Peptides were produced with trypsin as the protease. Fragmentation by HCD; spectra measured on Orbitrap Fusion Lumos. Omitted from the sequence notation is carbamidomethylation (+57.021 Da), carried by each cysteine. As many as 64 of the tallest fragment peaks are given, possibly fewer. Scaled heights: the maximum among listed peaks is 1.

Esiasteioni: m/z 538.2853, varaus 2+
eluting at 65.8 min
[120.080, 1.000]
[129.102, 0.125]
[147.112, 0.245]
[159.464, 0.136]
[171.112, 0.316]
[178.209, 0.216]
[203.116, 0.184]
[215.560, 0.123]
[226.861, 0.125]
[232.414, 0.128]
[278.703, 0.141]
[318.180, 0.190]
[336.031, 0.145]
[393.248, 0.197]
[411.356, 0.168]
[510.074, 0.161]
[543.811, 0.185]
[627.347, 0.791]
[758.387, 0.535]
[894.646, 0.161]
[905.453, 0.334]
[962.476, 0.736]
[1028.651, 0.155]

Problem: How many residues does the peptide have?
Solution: 9 residues in total.

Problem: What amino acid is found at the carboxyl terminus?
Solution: That is lysine (K).

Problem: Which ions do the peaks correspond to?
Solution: 147.112 [y1] | 393.248 [y3] | 627.347 [y5] | 758.387 [y6] | 905.453 [y7] | 962.476 [y8] | 171.112 [b2] | 318.180 [b3] | 129.102 [y1-H2O] | 120.080 [imm. F]

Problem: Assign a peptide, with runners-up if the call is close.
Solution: LGFMSFFVK
Estimated probability: 99%

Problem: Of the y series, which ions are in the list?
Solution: y1, y3, y5, y6, y7 and y8.